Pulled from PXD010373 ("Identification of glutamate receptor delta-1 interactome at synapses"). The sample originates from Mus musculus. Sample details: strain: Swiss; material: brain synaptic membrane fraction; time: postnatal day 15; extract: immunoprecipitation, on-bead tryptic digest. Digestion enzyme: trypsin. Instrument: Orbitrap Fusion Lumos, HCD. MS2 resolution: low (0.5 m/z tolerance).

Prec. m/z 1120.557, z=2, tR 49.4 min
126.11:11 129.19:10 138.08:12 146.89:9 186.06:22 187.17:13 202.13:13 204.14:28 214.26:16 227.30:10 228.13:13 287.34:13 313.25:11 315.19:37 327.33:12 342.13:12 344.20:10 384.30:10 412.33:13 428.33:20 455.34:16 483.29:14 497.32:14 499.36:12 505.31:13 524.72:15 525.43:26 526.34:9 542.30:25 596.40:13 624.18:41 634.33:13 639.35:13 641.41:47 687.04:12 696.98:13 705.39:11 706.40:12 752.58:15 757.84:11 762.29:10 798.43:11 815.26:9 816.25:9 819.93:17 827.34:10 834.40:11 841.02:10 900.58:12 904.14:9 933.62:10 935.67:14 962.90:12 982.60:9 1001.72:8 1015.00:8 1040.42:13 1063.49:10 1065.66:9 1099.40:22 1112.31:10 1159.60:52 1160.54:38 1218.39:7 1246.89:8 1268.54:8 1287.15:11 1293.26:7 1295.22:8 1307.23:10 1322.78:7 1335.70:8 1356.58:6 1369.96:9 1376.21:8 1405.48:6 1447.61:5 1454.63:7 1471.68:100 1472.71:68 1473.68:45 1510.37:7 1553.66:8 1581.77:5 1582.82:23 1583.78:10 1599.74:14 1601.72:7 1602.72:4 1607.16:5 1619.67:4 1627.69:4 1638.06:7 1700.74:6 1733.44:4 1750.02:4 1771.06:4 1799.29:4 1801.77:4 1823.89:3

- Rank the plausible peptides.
  SGGLLNVQPSQPEVEAETAEGK
Chance of being right: 0.99

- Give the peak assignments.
  y14	1471.68
y14 13C	1472.71
y11	1159.60
b7	641.41
y11 13C	1160.54
b4	315.19
y2	204.14
b6-NH3	525.43
b6	542.30
y2-H2O	186.06
b5	428.33
y15	1599.74
b3	202.13
y6	634.33
y5	505.31
y7	705.39
y8	834.40
b11-H2O	1063.49
y9	933.62
y1-H2O	129.19
b6-NH3 13C	526.34
y14-NH3	1454.63
y13-H2O	1356.58
y15-H2O	1581.77

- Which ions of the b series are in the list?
  b3, b4, b5, b6 and b7.

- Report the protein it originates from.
  KN motif and ankyrin repeat domains 1 (Kank1, E9Q238), residues 920 to 941; number of other genes with the same peptide: 1.

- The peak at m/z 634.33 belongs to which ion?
  The m/z 634.33 peak is y6, meaning the last 6 residues (ETAEGK), charge 1+.